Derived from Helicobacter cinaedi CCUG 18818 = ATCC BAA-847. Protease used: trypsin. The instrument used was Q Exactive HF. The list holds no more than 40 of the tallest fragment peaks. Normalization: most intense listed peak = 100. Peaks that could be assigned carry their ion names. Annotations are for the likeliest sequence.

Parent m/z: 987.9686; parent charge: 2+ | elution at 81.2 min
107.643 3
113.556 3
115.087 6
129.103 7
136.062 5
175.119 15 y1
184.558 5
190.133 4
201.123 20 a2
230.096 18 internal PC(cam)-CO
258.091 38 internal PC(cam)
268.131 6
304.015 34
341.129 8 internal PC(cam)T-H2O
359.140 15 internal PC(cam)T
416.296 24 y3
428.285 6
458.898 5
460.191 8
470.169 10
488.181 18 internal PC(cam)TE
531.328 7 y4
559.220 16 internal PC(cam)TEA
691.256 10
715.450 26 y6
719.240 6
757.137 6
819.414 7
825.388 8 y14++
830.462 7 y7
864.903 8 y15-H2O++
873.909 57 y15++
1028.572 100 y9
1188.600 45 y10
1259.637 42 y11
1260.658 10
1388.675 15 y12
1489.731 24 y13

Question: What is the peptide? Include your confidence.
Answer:
- DIPC(cam)TEAC(cam)PTDALDLKR, 99%

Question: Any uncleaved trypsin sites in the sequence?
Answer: The chain stayed uncut after K16, which makes 1.

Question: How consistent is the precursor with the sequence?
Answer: Against the calculated m/z of 987.9666, the error is +2.0 ppm.

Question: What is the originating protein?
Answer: Ferredoxin-type protein NapG (napG, A0AAI8MNJ5), residues 106 to 122.